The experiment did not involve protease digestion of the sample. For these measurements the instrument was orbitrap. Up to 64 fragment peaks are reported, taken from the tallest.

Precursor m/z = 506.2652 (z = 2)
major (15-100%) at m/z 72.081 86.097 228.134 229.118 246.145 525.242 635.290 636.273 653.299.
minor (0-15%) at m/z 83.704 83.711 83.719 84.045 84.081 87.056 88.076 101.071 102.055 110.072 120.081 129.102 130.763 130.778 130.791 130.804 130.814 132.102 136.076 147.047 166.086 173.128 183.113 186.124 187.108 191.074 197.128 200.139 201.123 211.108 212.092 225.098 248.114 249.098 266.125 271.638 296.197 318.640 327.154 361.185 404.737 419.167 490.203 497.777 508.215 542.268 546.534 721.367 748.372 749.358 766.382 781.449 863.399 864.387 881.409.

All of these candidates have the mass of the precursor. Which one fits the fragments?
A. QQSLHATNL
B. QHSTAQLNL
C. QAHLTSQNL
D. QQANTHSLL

Choice B, QHSTAQLNL. The b and y ion matches total 3 for A, 7 for B, 3 for C and 1 for D.

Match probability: 0.99
Ion assignments: 86.097 -> imm(L/I), 653.299 -> b6, 636.273 -> b6-NH3, 229.118 -> y2-NH3, 525.242 -> b5, 246.145 -> y2, 635.290 -> b6-H2O, 228.134 -> y2-H2O, 87.056 -> imm(N), 132.102 -> y1, 766.382 -> b7, 101.071 -> a1, 110.072 -> imm(H), 84.045 -> imm(Q-NH3), 327.154 -> b6 2+, 863.399 -> b8-NH3, 748.372 -> b7-H2O, 508.215 -> b5-NH3, 249.098 -> b2-NH3, 749.358 -> b7-NH3, 266.125 -> b2, 225.098 -> int. HS, 248.114 -> b2-H2O, 318.640 -> b6-NH3 2+